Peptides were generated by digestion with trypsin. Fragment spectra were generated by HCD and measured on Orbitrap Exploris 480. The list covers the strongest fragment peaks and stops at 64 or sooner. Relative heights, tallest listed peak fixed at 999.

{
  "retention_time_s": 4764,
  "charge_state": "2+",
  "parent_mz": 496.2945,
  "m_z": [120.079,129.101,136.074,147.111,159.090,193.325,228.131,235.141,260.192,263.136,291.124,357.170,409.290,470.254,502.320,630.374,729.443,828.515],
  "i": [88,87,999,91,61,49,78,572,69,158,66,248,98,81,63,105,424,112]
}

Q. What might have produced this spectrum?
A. YVVQEIIK
Probability: 99%
Close rivals: nothing close

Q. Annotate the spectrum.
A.
* 129.101 = y1-18
* 136.074 = immonium Y
* 147.111 = y1
* 228.131 = VQ internal
* 235.141 = a2
* 260.192 = y2
* 263.136 = b2
* 357.170 = VQE internal
* 470.254 = VQEI internal
* 502.320 = y4
* 630.374 = y5
* 729.443 = y6
* 828.515 = y7